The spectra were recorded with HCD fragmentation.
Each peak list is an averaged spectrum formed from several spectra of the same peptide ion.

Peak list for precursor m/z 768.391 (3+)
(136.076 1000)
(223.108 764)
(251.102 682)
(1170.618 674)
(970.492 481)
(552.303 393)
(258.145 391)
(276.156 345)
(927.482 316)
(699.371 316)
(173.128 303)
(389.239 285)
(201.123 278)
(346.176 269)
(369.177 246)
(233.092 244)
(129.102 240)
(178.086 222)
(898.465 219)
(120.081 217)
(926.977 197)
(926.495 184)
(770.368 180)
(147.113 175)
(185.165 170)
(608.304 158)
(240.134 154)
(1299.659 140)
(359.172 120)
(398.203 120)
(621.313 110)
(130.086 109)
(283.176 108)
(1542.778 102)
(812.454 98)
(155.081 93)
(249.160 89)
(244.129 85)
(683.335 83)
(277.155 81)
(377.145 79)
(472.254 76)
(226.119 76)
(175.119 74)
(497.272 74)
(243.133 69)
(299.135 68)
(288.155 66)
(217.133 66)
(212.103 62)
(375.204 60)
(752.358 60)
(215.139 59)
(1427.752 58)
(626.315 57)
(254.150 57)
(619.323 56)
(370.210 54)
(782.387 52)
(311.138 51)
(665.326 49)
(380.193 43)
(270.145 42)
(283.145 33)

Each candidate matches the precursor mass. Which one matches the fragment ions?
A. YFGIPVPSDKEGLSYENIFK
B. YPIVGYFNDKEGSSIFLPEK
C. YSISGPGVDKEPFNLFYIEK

Choice C, YSISGPGVDKEPFNLFYIEK.

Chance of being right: 99%
Ions assigned: imm F 120.081, y1-H2O 129.102, y1-NH3 130.086, imm Y 136.076, y1 147.113, int(GP) 155.081, int(SI-CO) 173.128, int(SI) 201.123, int(GPG) 212.103, int(IE-CO) 215.139, a2 223.108, b2-H2O 233.092, int(IE) 243.133, int(DK) 244.129, int(YI-CO) 249.160, b2 251.102, int(PGV) 254.150, y2-H2O 258.145, int(SIS-H2O) 270.145, y2 276.156, int(YI) 277.155, int(FY-CO) 283.145, int(SIS) 288.155, int(SGPG) 299.135, int(FY) 311.138, b3-H2O 346.176, int(PFN) 359.172, int(PGVD) 369.177, int(FNL) 375.204, y3 389.239, int(PFNL) 472.254, int(PGVDK) 497.272, y4 552.303, int(PFNLF) 619.323, int(PGVDKE) 626.315, y5 699.371, int(PFNLFY) 782.387, y6 812.454, y15 2+ 898.465, y7 926.495, y16 2+ 926.977, y16 2+ 13C 927.482, y17 2+ 970.492, y9 1170.618, y10 1299.659, y11 1427.752, y12 1542.778